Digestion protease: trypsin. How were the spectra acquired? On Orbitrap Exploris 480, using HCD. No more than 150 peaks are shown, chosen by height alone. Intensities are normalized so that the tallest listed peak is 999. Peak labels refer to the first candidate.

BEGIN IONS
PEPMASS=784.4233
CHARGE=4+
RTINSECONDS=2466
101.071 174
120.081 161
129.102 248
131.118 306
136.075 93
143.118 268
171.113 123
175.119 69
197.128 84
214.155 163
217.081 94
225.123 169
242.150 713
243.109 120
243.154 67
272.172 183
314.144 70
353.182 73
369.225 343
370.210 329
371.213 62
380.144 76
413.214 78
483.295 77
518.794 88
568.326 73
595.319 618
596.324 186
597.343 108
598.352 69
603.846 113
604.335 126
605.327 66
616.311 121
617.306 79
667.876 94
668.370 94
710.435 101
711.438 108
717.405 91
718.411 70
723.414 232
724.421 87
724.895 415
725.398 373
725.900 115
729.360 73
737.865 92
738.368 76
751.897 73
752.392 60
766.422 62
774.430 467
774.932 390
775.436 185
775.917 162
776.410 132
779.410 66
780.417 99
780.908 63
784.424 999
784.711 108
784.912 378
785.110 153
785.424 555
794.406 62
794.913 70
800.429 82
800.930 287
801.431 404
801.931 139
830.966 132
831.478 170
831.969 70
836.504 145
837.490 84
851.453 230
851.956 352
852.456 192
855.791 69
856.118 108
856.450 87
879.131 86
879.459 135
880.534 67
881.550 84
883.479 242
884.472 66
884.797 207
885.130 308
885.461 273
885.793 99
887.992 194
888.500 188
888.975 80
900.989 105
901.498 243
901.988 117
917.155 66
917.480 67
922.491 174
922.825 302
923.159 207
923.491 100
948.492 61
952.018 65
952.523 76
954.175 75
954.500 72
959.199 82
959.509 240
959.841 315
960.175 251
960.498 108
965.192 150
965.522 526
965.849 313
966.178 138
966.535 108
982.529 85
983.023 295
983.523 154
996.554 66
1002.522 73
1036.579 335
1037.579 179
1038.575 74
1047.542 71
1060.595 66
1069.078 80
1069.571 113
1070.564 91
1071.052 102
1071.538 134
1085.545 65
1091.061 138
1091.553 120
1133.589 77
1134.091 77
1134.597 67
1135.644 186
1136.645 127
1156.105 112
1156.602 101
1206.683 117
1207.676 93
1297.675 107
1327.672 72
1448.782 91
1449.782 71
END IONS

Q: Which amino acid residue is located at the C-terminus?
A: R, arginine.

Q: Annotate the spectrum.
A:
175.119: y1
272.172: y2
369.225: y3
595.319: y5
723.414: y6
836.504: y7
1036.579: y9
518.794: y9^2
1135.644: y10
568.326: y10^2
1206.683: y11
603.846: y11^2
667.876: y12^2
1448.782: y13
724.895: y13^2
774.430: y14^2
830.966: y15^2
887.992: y16^2
952.018: y17^2
1069.078: y19^2
1133.589: y20^2
855.791: y23^3
884.797: y24^3
922.491: y25^3
965.192: y26^3
242.150: b2
370.210: b3
483.295: b4
1085.545: b10
737.865: b13^2
794.406: b14^2
225.123: b2-NH3
353.182: b3-NH3
729.360: b13-NH3^2
214.155: a2
784.424: prec^4
143.118: internal-AV-CO
171.113: internal-AV
217.081: internal-ES
243.109: internal-QN
314.144: internal-NQA
413.214: internal-VNQA
101.071: imm(Q)
120.081: imm(F)
243.154: b2+i
371.213: b3+i
596.324: y5+i
724.421: y6+i
725.398: y13^2+i
725.900: y13^2+2i
738.368: b13^2+i
774.932: y14^2+i
775.436: y14^2+2i
794.913: b14^2+i
856.118: y23^3+i
856.450: y23^3+2i
885.130: y24^3+i
885.461: y24^3+2i
885.793: y24^3+3i
888.500: y16^2+i
922.825: y25^3+i
923.159: y25^3+2i
923.491: y25^3+3i
952.523: y17^2+i
1037.579: y9+i
1038.575: y9+2i
1069.571: y19^2+i
1134.091: y20^2+i
1134.597: y20^2+2i
1136.645: y10+i
1449.782: y13+i

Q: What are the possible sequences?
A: {"LQQLSGNKESFQNLVNQAVAEIKPEPPR": "very high"}
Probably mixed in: RIQQALLGLDSDESVKKNSFAILQGLMR, 4+, precursor 783.43. Ions: b5 597.343, b6 710.435, y6 717.405, b8 880.534